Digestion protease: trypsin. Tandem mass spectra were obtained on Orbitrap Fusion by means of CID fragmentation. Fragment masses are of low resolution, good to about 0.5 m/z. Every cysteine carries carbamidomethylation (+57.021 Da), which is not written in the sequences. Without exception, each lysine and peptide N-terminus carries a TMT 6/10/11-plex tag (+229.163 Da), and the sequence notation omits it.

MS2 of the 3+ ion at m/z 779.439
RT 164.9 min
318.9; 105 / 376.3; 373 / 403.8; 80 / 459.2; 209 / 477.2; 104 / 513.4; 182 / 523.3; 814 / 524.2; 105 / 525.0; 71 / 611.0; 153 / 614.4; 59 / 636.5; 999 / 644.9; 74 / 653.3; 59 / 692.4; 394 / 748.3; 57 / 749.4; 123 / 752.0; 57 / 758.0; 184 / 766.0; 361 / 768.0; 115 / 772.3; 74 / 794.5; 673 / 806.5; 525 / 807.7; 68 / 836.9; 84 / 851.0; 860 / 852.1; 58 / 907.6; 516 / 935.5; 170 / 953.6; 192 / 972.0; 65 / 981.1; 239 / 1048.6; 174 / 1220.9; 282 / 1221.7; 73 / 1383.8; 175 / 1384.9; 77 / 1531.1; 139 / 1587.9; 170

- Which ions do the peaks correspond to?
  318.9  y3 2+
376.3  y1
403.8  y5 2+
477.2  y6 2+
513.4  b3
523.3  y2
524.2  y2 13C
611.0  b10 2+
614.4  b4
636.5  y3
644.9  y9 2+
653.3  b5-H2O
692.4  b11 2+
749.4  y4
766.0  b12 2+
794.5  b13 2+
806.5  y5
851.0  b14 2+
907.6  b15 2+
935.5  b7
953.6  y6
972.0  b16-H2O 2+
981.1  b16 2+
1048.6  b8
1220.9  b10
1221.7  b10 13C
1383.8  b11
1384.9  b11 13C
1587.9  b13

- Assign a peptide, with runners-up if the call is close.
    LGITGTYLGDYFGILM(ox)K: firm

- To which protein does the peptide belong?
  Phosphatidylethanolamine N-methyltransferase (PAPYR_8872, A0ABQ8UDT8), residues 149 to 165.

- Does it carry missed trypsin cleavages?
  None present.